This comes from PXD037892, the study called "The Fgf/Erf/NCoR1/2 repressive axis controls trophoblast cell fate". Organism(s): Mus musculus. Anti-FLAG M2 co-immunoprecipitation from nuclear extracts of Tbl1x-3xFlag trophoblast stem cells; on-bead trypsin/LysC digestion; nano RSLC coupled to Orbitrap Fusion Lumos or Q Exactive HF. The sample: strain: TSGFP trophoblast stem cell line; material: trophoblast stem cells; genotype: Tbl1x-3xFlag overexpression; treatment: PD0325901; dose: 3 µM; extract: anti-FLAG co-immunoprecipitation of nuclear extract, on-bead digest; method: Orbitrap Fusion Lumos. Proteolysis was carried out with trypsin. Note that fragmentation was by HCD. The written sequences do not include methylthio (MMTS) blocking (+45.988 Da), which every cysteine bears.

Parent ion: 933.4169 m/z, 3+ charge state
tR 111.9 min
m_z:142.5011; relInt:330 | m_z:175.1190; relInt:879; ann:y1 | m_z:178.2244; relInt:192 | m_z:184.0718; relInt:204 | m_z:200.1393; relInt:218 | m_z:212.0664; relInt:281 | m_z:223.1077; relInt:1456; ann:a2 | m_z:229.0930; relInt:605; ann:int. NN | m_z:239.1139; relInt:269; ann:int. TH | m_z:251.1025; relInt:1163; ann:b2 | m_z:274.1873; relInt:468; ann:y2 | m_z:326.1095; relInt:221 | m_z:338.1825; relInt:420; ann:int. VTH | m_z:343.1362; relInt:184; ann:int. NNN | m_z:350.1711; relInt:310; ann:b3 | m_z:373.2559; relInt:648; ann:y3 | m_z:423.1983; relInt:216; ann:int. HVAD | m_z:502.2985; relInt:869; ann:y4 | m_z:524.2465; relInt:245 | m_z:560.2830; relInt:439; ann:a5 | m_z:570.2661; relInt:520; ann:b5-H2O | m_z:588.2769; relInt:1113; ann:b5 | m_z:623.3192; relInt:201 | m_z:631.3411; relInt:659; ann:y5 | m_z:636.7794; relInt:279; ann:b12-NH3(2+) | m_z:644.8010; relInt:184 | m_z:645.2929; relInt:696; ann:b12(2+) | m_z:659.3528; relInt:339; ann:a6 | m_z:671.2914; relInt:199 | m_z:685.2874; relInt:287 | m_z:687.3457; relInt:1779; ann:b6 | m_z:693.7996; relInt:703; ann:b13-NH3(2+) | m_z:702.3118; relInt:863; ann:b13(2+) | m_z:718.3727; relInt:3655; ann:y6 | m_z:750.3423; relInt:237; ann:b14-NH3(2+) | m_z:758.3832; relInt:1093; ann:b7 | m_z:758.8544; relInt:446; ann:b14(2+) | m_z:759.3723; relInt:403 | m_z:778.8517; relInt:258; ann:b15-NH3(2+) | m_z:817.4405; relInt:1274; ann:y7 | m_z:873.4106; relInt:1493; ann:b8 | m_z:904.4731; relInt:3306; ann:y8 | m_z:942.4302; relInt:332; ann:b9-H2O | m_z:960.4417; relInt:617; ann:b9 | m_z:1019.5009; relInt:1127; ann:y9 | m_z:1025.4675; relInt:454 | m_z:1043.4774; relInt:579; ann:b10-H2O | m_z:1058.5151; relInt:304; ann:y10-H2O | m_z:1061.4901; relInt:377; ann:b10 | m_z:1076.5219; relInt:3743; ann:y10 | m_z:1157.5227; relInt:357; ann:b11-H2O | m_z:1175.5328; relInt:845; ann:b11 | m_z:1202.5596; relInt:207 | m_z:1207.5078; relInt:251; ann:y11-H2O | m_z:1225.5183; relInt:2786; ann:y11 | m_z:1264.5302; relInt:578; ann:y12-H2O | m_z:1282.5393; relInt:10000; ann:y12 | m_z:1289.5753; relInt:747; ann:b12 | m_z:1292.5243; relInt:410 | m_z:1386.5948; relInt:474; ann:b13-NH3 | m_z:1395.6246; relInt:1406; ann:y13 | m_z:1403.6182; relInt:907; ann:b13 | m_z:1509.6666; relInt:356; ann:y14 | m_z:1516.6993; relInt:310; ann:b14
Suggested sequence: SYVTHVADSTNNNLGCGDSVSEEVVR - very strong
Elemental formula: C113H180N34O45S2 | Bonds covered: 23 of 25 | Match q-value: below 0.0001 | Protein: Probable helicase senataxin (Setx, A2AKX3)